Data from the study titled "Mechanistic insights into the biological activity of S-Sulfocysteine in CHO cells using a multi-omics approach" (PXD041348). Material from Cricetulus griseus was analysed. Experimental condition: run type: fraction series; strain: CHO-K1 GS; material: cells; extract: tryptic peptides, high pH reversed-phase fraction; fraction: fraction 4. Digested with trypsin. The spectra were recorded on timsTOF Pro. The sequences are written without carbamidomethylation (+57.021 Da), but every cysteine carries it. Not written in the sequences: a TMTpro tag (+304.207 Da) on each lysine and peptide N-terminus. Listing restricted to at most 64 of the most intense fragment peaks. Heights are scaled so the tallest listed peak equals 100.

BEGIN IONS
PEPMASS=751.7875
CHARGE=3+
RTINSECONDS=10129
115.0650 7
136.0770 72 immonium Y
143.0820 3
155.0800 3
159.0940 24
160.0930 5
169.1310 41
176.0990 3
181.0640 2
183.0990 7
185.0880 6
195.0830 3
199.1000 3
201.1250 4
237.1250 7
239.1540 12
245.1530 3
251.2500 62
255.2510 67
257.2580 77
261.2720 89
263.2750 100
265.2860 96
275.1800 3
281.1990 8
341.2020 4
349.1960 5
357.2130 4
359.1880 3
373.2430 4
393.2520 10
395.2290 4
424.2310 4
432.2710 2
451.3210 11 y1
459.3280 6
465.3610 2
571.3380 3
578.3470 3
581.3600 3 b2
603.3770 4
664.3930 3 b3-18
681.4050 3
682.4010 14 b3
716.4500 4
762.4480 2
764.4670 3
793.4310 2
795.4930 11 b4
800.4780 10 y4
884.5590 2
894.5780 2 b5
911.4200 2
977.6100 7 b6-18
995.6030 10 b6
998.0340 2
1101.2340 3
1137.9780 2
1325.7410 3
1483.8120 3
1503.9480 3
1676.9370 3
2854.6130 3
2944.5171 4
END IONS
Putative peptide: LYTLVTYVPVTTFK (prob. 99%)
Molecular formula: C97[13C]14H175N17[15N]4O27
Precursor error: +4.0 ppm
Intensity explained: 16%
Cleavages seen: 7 of 13
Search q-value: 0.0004
Residues whose order the peaks leave open: L1-Y2, Y7-V10, T11-F13